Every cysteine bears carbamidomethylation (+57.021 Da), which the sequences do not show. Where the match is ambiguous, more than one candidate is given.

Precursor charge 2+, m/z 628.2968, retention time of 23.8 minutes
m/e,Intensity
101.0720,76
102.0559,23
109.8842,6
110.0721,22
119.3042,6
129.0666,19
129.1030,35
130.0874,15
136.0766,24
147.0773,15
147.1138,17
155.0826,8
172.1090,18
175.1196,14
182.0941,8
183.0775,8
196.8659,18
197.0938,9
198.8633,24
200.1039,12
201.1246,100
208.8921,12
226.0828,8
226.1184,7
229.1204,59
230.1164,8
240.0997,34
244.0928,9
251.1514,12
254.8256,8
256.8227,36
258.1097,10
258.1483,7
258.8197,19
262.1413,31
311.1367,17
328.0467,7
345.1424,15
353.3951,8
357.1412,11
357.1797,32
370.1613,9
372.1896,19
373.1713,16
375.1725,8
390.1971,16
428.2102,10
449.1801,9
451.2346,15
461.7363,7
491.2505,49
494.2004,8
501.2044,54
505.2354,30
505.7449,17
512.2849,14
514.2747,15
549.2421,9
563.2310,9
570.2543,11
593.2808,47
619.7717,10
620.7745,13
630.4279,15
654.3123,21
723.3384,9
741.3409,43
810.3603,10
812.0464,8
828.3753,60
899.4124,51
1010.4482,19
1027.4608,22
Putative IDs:
  VEQASSYTQDK	99%
Modifications: none; Formula: C52H82N14O22; Theoretical neutral mass: 1254.5728 Da; Backbone bonds with an ion: 9 of 10; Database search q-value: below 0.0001; Organism: Candida albicans
Matched peaks: imm(Q) at 101.0720, imm(E) at 102.0559, y1-18 at 129.1030, y1-17 at 130.0874, imm(Y) at 136.0766, y1 at 147.1138, int. QA-28 at 172.1090, int. QA at 200.1039, a2 at 201.1246, b2 at 229.1204, int. TQ at 230.1164, int. EQ-18 at 240.0997, int. QD at 244.0928, int. EQ at 258.1097, y2 at 262.1413, int. TQD at 345.1424, b3 at 357.1797, y3-18 at 372.1896, y3-17 at 373.1713, y3 at 390.1971, b4 at 428.2102, y4 at 491.2505, y9-18(2+) at 505.2354, y10-17(2+) at 570.2543, precursor-17(2+) at 619.7717, y5 at 654.3123, y6-18 at 723.3384, y6 at 741.3409, y7-18 at 810.3603, y7 at 828.3753, y8 at 899.4124, y9-17 at 1010.4482, y9 at 1027.4608

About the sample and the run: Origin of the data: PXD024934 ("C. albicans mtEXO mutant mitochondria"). The sample material stems from Candida albicans. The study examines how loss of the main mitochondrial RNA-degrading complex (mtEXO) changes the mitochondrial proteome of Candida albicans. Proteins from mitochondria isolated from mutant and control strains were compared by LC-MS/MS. Sample conditions: material: isolated mitochondria; extract: FASP trypsin digest. Proteolysis: trypsin. These are HCD spectra acquired on LTQ Orbitrap Elite.